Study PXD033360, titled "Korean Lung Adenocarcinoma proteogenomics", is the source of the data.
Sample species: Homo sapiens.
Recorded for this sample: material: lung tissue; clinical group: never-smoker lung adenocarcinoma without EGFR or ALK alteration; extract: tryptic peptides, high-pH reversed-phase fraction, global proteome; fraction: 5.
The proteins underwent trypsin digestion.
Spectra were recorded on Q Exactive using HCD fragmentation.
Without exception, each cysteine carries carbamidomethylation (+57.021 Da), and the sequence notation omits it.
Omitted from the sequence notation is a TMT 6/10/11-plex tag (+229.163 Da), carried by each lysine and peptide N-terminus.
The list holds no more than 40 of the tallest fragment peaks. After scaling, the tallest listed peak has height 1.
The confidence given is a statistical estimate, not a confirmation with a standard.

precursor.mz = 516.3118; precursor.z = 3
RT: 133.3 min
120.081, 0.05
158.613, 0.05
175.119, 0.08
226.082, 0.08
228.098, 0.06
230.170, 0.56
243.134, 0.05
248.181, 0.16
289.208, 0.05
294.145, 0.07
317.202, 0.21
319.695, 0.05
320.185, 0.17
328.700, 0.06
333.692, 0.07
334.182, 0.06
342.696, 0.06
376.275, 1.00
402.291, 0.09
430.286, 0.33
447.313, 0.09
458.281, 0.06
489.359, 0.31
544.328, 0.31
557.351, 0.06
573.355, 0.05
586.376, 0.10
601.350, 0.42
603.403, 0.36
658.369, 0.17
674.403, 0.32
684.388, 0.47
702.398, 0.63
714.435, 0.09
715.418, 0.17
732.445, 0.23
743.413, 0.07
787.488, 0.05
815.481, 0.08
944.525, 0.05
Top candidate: SLNGTIENLK
ID confidence: 0.99
PTMs: only the fixed ones | Chemical formula: C62[13C]8H121N15[15N]2O21 | Theoretical neutral mass: 1545.9132 Da | Precursor error: +0.2 ppm | Share of listed intensity explained: 81% | Protein's organism: Homo sapiens | Residues the ladder does not order: none
Interpreted peaks:
230.170  whole tag
243.134  int. IE
289.208  a1
317.202  b1
376.275  y1
402.291  a2
430.286  b2
489.359  y2
544.328  b3
573.355  a4
586.376  y3-NH3
601.350  b4
603.403  y3
674.403  a5
684.388  b5-H2O
702.398  b5
714.435  y4-H2O
715.418  y4-NH3
732.445  y4
787.488  a6
815.481  b6
944.525  b7